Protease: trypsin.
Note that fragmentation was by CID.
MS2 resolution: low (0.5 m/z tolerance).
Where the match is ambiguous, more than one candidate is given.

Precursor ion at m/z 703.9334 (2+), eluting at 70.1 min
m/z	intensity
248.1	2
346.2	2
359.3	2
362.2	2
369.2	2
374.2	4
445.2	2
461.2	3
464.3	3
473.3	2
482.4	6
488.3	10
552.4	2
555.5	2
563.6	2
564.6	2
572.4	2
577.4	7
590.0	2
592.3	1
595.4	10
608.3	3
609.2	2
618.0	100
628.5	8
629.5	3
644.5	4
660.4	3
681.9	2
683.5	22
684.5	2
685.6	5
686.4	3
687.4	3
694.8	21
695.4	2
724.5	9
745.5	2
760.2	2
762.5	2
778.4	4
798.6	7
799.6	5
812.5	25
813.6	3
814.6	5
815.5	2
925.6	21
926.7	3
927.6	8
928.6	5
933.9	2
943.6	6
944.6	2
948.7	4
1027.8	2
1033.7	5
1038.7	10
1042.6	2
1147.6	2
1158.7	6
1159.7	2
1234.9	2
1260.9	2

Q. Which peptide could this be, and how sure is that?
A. ATPVLLEPIVNLK
Confidence: 99%

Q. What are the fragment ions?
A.
369.2: b4
374.2: y3
464.3: b5-H2O
482.4: b5
577.4: b6-H2O
595.4: b6
618.0: y11(2+)
683.5: y6
684.5: y6 M+1
694.8: precursor-H2O(2+)
724.5: b7
812.5: y7
813.6: y7 M+1
925.6: y8
926.7: y8 M+1
1033.7: b10
1038.7: y9
1234.9: y11
1260.9: b12